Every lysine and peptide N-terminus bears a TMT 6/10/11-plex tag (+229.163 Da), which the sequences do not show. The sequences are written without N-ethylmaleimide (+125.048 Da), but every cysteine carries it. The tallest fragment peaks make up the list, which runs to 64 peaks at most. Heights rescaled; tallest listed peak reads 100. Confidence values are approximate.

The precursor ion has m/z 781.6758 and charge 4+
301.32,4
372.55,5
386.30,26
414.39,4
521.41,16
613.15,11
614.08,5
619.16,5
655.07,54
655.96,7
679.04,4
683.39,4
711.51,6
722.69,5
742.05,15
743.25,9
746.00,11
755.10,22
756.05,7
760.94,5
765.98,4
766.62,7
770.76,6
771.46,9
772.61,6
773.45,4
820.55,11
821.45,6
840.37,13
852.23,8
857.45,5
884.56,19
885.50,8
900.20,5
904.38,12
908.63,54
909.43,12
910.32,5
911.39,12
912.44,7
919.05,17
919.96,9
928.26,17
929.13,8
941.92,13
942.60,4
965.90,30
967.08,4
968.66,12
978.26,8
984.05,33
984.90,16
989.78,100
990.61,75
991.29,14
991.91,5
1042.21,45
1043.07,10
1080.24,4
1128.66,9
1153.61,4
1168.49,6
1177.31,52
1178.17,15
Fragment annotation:
b1 301.32
a2 or b3++ 386.30
b2 414.39
y10++ 521.41
b7++ 655.07
y13++ 679.04
b8++ 711.51
b9++ 755.10
b3 771.46
b3 isotope 772.61
b10++ 820.55
y8-NH3 840.37
y16++ 852.23
y8 857.45
b11++ 884.56
y22+++ 904.38
y17++ 908.63
y9-NH3 911.39
y9-NH3 isotope 912.44
b12-H2O++ 919.05
b12++ or y9 928.26
y23+++ 941.92
y18++ or b5 965.90
b13-H2O++ 968.66
b23+++ 984.05
b14++ 1042.21
y19++ 1080.24
y20++ 1128.66
y21++ 1177.31
Best candidate: ALKPPCDLSMQSVEIAGTTD[Dehydrated]GIRR, very weak; or ALKPPCDLSMQSVEIAGT[Dehydrated]TDGIRR, very weak; or ALKPPCDLSMQSVEIAGTT[Dehydrated]DGIRR, very weak
Too few site-determining ions to place the modification firmly.
Protein's organism: Mus musculus
Measured neutral mass: 3122.674 Da

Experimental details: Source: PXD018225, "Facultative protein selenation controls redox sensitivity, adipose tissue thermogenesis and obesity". The sample comes from Mus musculus. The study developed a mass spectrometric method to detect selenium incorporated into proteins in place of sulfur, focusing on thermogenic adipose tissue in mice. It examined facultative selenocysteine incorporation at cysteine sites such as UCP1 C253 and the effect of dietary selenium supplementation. The protein sample was treated with trypsin for digestion. MS instrument: LTQ Orbitrap Velos | fragmentation: CID. Expect fragment mass errors of up to 0.5 m/z.